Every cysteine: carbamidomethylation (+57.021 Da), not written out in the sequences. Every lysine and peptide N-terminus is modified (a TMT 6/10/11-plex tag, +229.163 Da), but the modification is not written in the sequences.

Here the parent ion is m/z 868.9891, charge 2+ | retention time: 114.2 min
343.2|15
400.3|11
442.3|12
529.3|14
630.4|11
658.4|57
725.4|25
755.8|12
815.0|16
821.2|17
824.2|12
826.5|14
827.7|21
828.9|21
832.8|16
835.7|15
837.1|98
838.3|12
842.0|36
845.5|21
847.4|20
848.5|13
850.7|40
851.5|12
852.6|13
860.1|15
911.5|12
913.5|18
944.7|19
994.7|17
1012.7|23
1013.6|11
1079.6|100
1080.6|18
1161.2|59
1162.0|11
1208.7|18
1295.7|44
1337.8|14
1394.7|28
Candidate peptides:
1) LVSEPASVPVEQPR	99%
Modified residues: only the fixed ones; Chemical formula: C74[13C]4H130N19[15N]O24; Theoretical neutral mass: 1735.9671 Da; Explained intensity: 50%; Order not fixed by the main ion series: S3-E4, P5-A6, P9-E11, Q12-R14
Peaks accounted for:
b1 343.2
y3 400.3
b2 442.3
b3 or y4 529.3
a4 630.4
b4 658.4
y6 725.4
b6 826.5
precursor-H2O 2+ 860.1
y8 911.5
b7 913.5
b8-H2O 994.7
b8 1012.7
b8 isotope 1013.6
y10 1079.6
y10 isotope 1080.6
b10 or y11 1208.7
y12 1295.7
b11 1337.8
y13 1394.7

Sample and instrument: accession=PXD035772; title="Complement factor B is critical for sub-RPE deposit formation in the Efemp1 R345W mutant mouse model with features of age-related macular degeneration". The origin of the sample is Mus musculus. The proteins were cleaved with trypsin. Setup: Orbitrap Fusion Lumos, CID. Low-resolution MS/MS; allow 0.5 m/z on fragment masses.